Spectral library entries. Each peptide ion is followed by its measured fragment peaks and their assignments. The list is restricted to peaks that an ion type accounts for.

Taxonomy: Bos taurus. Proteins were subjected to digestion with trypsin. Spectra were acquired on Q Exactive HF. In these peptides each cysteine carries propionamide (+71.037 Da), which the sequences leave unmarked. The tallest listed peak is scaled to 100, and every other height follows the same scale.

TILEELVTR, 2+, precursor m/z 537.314
187.144 100 a2, 859.486 50 y7, 215.139 37 b2, 86.097 22 imm(L/I), 746.402 22 y6, 617.360 18 y5, 243.134 8 internal LE, 488.316 8 y4
375.234 5 y3, 175.118 4 y1, 328.222 4 b3, 276.166 3 y2, 728.392 2 y6-H2O, 372.176 2 internal LEE, 84.045 2 imm(E-H2O), 259.139 1 y2-NH3
227.175 1 internal IL, 599.352 1 y5-H2O, 199.180 1 internal IL-CO
Confidence: firm, 99%

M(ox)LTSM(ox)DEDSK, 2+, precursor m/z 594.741
233.132 100 a2, 261.127 60 b2, 234.143 40 y2, 928.358 35 y8, 827.303 24 y7, 864.357 23 y8-CH4SO, 562.745 19 p-CH4SO++, 197.129 17 b2-CH4SO
478.213 15 y4, 147.113 12 y1, 1041.433 10 y9, 84.081 10 imm(K-NH3)
Confidence: firm, 99%

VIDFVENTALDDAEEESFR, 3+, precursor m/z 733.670
175.119 100 y1, 185.165 57 a2, 796.343 52 y6, 1097.426 52 y9, 667.310 44 y5, 213.159 41 b2, 867.379 38 y7, 409.217 35 y3
538.260 35 y4, 982.416 34 y8, 1210.514 28 y10, 328.186 24 b3, 322.188 23 y2
Confidence: good, 90%